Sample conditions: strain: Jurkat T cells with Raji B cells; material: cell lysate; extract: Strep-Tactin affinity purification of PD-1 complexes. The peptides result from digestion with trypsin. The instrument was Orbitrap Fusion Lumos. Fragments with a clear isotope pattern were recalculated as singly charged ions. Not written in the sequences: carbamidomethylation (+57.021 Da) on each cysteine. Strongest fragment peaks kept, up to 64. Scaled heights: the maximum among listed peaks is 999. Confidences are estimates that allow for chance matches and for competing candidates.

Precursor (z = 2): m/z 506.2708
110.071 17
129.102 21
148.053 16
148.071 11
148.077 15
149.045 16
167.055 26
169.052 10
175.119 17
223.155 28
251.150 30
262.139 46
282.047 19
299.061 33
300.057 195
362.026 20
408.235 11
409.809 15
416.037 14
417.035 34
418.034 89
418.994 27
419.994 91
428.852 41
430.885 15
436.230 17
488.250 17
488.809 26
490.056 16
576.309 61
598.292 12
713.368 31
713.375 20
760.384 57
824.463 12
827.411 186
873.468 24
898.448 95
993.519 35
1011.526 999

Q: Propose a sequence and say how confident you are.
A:
- LAGGHGVSASR: 0.99

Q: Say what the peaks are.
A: y1 175.12 | y6 576.31 | y7 713.37 | y9 827.41 | y10 898.45 | b5 436.23 | a5 408.24 | precursor 1011.53 | Imm-H 110.07

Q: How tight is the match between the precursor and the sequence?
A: The computed m/z is 506.2701; the error is therefore +1.3 ppm.